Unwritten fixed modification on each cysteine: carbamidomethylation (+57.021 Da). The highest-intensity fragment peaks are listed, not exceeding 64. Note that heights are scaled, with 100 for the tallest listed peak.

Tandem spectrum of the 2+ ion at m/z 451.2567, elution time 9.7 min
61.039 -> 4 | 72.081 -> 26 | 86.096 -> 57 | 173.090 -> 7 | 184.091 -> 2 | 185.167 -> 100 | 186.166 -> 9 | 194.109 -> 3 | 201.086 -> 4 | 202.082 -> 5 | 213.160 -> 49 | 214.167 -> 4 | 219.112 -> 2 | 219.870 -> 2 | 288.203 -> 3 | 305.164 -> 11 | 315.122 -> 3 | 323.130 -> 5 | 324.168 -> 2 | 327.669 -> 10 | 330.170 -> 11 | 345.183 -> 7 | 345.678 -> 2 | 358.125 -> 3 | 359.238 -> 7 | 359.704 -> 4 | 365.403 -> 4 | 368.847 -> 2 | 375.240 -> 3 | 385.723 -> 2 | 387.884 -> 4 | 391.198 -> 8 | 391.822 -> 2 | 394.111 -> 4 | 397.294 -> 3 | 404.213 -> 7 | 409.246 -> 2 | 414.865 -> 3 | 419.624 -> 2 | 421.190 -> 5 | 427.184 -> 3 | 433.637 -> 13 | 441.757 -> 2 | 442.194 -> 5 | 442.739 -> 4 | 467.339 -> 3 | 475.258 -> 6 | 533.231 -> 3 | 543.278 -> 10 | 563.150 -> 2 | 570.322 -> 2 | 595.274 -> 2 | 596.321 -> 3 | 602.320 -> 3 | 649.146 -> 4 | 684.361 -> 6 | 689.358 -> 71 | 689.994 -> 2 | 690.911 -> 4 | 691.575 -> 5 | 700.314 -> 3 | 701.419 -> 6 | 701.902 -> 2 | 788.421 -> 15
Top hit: LVSNEALR
Certainty: very likely, 90%
Other contenders: none in contention
PTMs: none
Chemical formula: C38H68N12O13
Theoretical neutral mass: 900.5029 Da
Source protein: Mitochondria-eating protein (SPATA18, A0A3Q2GWW7)
Protein positions: 8-15
Neutral mass: 900.499 Da
Peak identities: 72.081 -> V immonium | 86.096 -> L/I immonium | 185.167 -> a2 | 201.086 -> internal EA | 202.082 -> internal SN | 213.160 -> b2 | 288.203 -> y2 | 345.183 -> y6++ | 359.238 -> y3 | 543.278 -> b5 | 689.358 -> y6 | 788.421 -> y7

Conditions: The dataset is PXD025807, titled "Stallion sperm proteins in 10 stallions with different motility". Origin (species): Equus caballus. Sample details: material: spermatozoa; method: reversed-phase UHPLC, positive ESI, Q-TOF, auto MS/MS, label-free. Protease used: trypsin. These are CID spectra.